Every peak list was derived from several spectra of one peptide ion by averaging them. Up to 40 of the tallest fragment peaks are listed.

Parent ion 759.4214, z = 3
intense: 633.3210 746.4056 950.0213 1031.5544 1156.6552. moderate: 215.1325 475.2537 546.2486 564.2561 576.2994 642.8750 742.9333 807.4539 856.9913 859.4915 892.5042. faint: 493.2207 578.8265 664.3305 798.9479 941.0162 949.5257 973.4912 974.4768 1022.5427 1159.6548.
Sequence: TLYDAVQ[Deamidated]SIKPTVLIGTSGVGR
Confidence: 0.99
Modifications: deamidation on Q7 | Formula: C101H170N26O33 | Calculated mass: 2275.2424 Da | From protein: NADP-dependent malic enzyme, chloroplastic (MOD1, P16243) | Species: Zea mays | Stretches of unproven order: T1-L2, S8-I9, P11-V13, S18-R22
Ions assigned: 475.2537: y5+, 576.2994: y6+, 633.3210: y7+, 746.4056: y8+, 859.4915: y9+, 1156.6552: y12+, 578.8265: y12++, 642.8750: y13++, 742.9333: y15++, 807.4539: y16++, 856.9913: y17++, 892.5042: y18++, 950.0213: y19++, 1031.5544: y20++, 215.1325: b2+, 493.2207: b4+, 564.2561: b5+, 798.9479: y16-NH3++, 941.0162: y19-H2O++, 1022.5427: y20-H2O++, 546.2486: b5-H2O+, 974.4768: b9-H2O+

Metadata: The sample material stems from Zea mays. Ion dissociation was performed by CID.